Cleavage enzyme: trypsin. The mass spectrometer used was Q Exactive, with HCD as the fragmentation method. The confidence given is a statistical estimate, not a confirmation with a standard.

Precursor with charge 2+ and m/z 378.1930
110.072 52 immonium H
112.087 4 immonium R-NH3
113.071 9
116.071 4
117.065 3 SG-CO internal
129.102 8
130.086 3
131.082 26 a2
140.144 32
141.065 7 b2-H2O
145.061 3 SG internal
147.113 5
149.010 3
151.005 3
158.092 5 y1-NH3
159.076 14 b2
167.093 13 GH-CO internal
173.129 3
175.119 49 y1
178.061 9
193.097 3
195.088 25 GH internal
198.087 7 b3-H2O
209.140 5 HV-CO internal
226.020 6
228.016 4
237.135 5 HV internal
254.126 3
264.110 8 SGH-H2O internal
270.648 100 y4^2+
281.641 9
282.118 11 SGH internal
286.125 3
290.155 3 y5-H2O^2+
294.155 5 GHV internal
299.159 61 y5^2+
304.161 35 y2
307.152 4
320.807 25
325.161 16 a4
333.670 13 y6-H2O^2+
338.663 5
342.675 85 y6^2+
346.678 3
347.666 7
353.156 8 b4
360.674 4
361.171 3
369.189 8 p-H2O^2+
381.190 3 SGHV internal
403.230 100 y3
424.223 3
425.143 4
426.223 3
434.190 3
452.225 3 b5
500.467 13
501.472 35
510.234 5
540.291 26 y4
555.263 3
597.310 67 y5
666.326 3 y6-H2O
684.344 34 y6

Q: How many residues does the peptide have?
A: 7 amino acid residues.

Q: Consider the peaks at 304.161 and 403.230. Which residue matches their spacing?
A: A gap of 99.069 fits valine (V), residue mass 99.068.

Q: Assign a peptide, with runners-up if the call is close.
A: ASGHVER
Posterior probability: 0.99

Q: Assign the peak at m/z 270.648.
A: The ion y4^2+ gives the peak at m/z 270.648; it corresponds to the last 4 residues (HVER), charge 2+.

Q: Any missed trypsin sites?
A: It has none.

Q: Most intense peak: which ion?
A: m/z 270.648 is labelled y4^2+, which refers to the last 4 residues (HVER), charge 2+.